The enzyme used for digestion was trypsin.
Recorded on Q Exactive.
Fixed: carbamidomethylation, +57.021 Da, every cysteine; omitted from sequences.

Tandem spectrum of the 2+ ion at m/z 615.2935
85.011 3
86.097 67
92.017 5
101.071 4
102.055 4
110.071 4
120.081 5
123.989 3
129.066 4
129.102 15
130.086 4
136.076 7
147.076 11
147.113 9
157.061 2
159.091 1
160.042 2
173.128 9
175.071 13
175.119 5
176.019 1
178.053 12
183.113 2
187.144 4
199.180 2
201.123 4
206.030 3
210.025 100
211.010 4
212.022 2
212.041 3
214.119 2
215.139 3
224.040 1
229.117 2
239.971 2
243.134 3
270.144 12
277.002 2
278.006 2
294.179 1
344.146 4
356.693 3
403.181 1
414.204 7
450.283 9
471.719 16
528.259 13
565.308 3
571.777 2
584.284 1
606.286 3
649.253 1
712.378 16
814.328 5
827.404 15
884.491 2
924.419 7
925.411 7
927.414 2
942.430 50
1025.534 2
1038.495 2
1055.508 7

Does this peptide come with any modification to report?
Reportable modification: yes; deamidation on N4.

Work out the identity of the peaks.
147.113: y1 +K, 294.179: y2 +F, 450.283: y3 +R, 565.308: y4 +D, 712.378: y5 +F, 356.693: y5 2+, 827.404: y6 +D, 414.204: y6 2+, 942.430: y7 +N(deam), 471.719: y7 2+, 1055.508: y8 +L, 528.259: y8 2+, 571.777: y9 2+ +S, 175.071: b2 +SS, 403.181: b4 +LN(deam), 129.102: y1-H2O, 130.086: y1-NH3, 924.419: y7-H2O, 925.411: y7-NH3, 1038.495: y8-NH3, 157.061: b2-H2O, 270.144: b3-H2O, 147.076: a2, 606.286: parent-H2O 2+, 173.128: internal SL-CO, 183.113: internal SL-H2O, 201.123: internal SL, 229.117: internal LN(deam), 344.146: internal LN(deam)D, 86.097: L/I immonium, 120.081: F immonium

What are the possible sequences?
1) SSLN(deam)DFDRFK: very strong, 99%

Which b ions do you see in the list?
b2 and b4.